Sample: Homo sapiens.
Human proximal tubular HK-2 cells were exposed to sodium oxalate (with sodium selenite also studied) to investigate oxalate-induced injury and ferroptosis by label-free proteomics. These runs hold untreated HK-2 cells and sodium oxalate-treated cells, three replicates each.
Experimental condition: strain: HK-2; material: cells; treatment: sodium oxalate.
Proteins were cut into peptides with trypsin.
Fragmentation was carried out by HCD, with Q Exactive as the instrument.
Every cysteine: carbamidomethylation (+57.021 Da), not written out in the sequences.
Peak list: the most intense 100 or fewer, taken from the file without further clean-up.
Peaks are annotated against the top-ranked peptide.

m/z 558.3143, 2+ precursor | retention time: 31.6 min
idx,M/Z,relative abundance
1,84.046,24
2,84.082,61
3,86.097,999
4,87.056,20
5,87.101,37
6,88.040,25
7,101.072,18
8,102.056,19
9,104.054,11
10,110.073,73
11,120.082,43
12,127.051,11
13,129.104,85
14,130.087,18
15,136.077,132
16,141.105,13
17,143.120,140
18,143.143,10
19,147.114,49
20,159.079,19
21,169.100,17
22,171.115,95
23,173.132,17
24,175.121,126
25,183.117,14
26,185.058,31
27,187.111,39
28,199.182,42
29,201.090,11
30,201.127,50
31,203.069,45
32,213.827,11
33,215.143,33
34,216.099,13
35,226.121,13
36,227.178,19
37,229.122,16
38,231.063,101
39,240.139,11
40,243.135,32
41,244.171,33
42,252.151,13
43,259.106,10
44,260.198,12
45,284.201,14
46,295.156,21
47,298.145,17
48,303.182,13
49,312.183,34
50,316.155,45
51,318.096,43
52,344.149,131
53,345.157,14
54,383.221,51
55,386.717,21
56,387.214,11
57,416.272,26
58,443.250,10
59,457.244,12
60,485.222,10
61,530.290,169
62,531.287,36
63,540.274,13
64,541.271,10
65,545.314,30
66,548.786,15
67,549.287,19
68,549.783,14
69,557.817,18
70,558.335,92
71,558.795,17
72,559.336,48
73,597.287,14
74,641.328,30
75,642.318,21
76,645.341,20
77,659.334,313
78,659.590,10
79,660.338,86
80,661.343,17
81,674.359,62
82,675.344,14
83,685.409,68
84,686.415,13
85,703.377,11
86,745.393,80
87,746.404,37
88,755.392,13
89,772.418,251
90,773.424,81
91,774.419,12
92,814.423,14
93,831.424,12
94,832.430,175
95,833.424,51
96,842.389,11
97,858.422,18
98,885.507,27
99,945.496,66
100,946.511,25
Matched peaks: 84.046: imm(E-H2O) | 86.097: imm(L/I) | 87.101: imm(L/I) M+1 | 101.072: imm(Q) | 102.056: imm(E) | 143.120: a2 | 171.115: b2 | 175.121: y1 | 284.201: b3 | 303.182: y2 | 416.272: y3 | 545.314: y4 | 674.359: y5 | 745.393: y6 | 814.423: y7-H2O | 832.430: y7
Candidates:
#1 GILSAEELQR (0.99)
Mods: none | Precursor mass error: +14.2 ppm | Share of listed intensity explained: 37% | Backbone bonds with an ion: 8 of 9 | Protein's organism: Homo sapiens | Measured neutral mass: 1114.614 Da | Cleavage: one end was not made by the enzyme | Residues whose order the peaks leave open: G1-I2